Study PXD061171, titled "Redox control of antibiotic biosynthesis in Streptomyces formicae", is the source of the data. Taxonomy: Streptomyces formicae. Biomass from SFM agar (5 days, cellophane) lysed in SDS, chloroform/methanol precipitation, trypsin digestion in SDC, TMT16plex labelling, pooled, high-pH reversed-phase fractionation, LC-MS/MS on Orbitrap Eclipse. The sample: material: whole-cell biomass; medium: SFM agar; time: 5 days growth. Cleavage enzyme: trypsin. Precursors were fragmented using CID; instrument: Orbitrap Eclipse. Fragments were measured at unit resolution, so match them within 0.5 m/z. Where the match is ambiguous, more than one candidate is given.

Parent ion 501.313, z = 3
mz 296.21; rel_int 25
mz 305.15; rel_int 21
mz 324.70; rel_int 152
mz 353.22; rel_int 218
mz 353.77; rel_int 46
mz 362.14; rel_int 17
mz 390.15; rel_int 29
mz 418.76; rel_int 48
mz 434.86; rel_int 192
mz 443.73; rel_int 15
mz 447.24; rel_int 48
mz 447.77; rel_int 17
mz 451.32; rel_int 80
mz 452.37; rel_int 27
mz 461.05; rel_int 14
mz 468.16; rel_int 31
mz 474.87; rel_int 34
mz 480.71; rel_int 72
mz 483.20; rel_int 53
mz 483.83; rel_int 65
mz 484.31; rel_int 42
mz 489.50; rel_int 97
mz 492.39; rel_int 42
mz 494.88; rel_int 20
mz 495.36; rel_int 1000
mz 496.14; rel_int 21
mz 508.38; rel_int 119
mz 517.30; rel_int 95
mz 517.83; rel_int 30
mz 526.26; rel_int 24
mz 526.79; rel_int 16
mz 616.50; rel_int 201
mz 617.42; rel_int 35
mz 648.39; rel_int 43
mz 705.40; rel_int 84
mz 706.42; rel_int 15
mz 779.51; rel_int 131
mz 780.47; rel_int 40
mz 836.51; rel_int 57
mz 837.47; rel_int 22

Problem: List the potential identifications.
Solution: (+304.21)-LVVYGGTGK(+304.21) - 99%

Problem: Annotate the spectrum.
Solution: 495.36 (parent-H2O+++), 353.22 (y5-H2O++), 616.50 (b3), 434.86 (y6-H2O++), 324.70 (y4-H2O++), 779.51 (b4), 508.38 (y2), 517.30 (b2 or b8-H2O++), 705.40 (y5-H2O), 451.32 (y1), 836.51 (b5), 447.24 (b6++), 418.76 (b5++), 648.39 (y4-H2O), 780.47 (b4 iso1), 617.42 (b3 iso1), 452.37 (y1 iso1), 837.47 (b5 iso1), 706.42 (y5-H2O iso1)